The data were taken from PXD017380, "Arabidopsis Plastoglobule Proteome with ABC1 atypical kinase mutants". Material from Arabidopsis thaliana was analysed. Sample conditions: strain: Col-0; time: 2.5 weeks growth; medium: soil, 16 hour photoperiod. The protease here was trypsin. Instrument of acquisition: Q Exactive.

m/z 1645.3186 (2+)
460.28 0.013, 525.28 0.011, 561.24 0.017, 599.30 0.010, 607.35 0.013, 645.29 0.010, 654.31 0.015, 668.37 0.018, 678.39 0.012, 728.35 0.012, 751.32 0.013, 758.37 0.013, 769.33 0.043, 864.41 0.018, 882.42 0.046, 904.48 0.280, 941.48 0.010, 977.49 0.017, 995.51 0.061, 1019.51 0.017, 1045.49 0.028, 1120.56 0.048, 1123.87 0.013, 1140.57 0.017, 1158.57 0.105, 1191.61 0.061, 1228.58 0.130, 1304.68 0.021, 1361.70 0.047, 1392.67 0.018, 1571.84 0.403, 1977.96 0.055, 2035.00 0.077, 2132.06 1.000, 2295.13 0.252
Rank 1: GPLGEAEDLLYPGGSFDPLGLATDPEAFAELK
Confidence: 99%
Not ruled out: none in contention
Modified residues: none; Formula: C150H225N33O50; Calculated monoisotopic mass: 3288.6078 Da; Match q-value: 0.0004; Specificity: one end was not made by the enzyme
Marked peaks:
  460.28 y4
  525.28 b6
  607.35 y5
  645.29 PEAFAE internal
  654.31 b7
  678.39 y6
  751.32 b8-H2O
  769.33 b8
  864.41 b9-H2O
  882.42 b9
  904.48 y8
  977.49 b10-H2O
  995.51 b10
  1019.51 y9
  1120.56 y10
  1140.57 b11-H2O
  1158.57 b11
  1191.61 y11
  1304.68 y12
  1361.70 y13
  1571.84 y15
  1977.96 y19
  2035.00 y20
  2132.06 y21
  2295.13 y22